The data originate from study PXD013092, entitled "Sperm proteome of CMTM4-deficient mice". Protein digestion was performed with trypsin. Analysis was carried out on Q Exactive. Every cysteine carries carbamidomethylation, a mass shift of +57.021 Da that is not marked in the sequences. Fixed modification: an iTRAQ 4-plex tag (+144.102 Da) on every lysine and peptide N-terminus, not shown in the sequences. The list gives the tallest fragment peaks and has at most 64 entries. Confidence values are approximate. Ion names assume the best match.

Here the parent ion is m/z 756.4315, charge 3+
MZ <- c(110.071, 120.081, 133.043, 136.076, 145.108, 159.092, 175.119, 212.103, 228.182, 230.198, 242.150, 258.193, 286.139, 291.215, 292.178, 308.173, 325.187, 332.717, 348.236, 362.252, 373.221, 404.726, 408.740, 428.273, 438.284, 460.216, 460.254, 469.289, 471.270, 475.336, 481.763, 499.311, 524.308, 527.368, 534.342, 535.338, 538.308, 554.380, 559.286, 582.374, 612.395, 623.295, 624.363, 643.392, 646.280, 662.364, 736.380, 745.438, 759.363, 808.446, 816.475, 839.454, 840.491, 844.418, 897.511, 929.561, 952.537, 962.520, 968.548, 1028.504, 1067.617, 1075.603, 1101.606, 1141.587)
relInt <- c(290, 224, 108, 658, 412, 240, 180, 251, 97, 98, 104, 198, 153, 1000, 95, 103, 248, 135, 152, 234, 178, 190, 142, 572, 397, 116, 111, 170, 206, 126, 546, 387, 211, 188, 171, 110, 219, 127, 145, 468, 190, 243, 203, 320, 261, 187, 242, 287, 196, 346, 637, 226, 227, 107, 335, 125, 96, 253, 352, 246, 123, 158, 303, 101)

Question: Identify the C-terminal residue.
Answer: K (lysine).

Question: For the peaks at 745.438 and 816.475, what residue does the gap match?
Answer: The separation is 71.037, consistent with alanine (A) at residue mass 71.037.

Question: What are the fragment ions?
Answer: imm(H) 110.07, imm(Y) 136.08, whole tag 145.11, internal-PN 212.10, a1 230.20, internal-AIG 242.15, b1 258.19, internal-IGD 286.14, y1 291.22, internal-PNI 325.19, y2 428.27, b3 469.29, y3 499.31, a4 554.38, internal-PNIYA 559.29, b4 582.37, y4 612.40, b5 745.44, b6 816.48, y6 840.49, y7 897.51, b7 929.56, y8 968.55, y9 1067.62, b9 1101.61

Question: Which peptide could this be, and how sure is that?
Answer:
1. IPNIYAIGDVVAGPMLAHK: secure

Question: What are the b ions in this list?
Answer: b1, b3, b4, b5, b6, b7 and b9.

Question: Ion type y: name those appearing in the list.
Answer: y1, y2, y3, y4, y6, y7, y8 and y9.